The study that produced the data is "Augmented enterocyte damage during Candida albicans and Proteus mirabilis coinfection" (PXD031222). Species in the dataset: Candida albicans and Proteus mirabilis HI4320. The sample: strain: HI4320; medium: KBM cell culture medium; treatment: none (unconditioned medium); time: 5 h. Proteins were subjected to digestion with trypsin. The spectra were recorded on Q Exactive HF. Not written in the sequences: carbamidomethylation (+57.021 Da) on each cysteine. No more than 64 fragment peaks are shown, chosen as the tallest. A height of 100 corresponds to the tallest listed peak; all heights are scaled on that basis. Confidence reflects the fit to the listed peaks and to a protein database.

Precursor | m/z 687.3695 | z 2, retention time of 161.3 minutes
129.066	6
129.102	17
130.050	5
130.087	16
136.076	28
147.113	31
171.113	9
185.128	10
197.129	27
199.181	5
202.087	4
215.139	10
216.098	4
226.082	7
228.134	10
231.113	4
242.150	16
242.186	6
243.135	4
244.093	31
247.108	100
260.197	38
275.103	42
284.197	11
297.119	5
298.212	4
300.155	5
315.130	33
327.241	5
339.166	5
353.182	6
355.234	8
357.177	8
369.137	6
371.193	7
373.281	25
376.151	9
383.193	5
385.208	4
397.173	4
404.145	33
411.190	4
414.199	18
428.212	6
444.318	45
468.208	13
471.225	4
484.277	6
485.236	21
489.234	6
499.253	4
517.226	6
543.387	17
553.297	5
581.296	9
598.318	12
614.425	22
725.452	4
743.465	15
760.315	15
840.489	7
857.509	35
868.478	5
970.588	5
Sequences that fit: {"[-17.0265]-QYEINEAVALLK": "almost certain, 99%"}
Modifications: cyclisation to pyroglutamate on the N-terminus; Matched intensity: 82%; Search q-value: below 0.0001; Protein match: Large ribosomal subunit protein uL1 (rplA, B4EYV2); Species: Proteus mirabilis; Measured neutral mass: 1372.724 Da; Order not shown by the fragments: Q1-Y2
Peak labels: 129.102 y1-H2O, 130.087 y1-NH3, 136.076 imm(Y), 147.113 y1, 171.113 internal-AV, 185.128 internal-AL, 215.139 internal-EI-CO, 216.098 internal-NE-CO, 226.082 internal-NE-H2O, 228.134 internal-IN, 242.150 internal-AVA, 242.186 y2-H2O, 243.135 internal-EI, 244.093 internal-NE, 247.108 a2, 260.197 y2, 275.103 b2, 284.197 internal-VAL, 297.119 internal-NEA-H2O, 298.212 internal-ALL, 300.155 internal-EAV, 315.130 internal-NEA, 339.166 internal-EIN-H2O, 355.234 internal-AVAL, 357.177 internal-EIN, 371.193 internal-EAVA, 373.281 y3, 376.151 a3, 404.145 b3, 414.199 internal-NEAV, 428.212 internal-INEA, 444.318 y4, 489.234 a4, 517.226 b4, 543.387 y5, 614.425 y6, 725.452 y7-H2O, 743.465 y7, 760.315 b6, 840.489 y8-NH3, 857.509 y8, 970.588 y9